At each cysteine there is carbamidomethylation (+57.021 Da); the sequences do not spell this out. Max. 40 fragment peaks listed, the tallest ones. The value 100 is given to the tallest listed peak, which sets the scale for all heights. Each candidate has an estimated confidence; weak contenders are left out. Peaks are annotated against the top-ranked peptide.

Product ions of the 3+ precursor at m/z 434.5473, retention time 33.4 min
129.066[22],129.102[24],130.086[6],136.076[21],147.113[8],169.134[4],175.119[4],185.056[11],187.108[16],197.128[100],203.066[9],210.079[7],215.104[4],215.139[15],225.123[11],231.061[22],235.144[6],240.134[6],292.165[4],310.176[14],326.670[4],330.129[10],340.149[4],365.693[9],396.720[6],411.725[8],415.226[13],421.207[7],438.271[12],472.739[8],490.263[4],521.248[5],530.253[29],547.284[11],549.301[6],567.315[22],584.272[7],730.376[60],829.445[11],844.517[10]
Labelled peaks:
147.113,y1 +K
310.176,y2 +Y
438.271,y3 +K
567.315,y4 +E
730.376,y5 +Y
365.693,y5^2
829.445,y6 +V
415.226,y6^2
472.739,y7^2 +D
530.253,y8^2 +D
129.102,y1-18
130.086,y1-17
292.165,y2-18
549.301,y4-18
521.248,y8-18^2
225.123,b2-18
340.149,b3-18
215.139,a2
187.108,internal DV-28
203.066,internal DD-28
215.104,internal DV
231.061,internal DD
330.129,internal DDV
421.207,internal YEK
584.272,internal YEKY
136.076,immonium Y
Candidate: EIDDVYEKYK, confident
Monoisotopic mass: 1300.6187 Da
Error: +1.1 ppm
Matched intensity: 64%
Backbone bonds with an ion: 8 of 9
Organism: Homo sapiens
Observed mass: 1300.620 Da

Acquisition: Sample organism: Homo sapiens. Proteins were proteolysed with trypsin. Spectra were acquired by HCD fragmentation.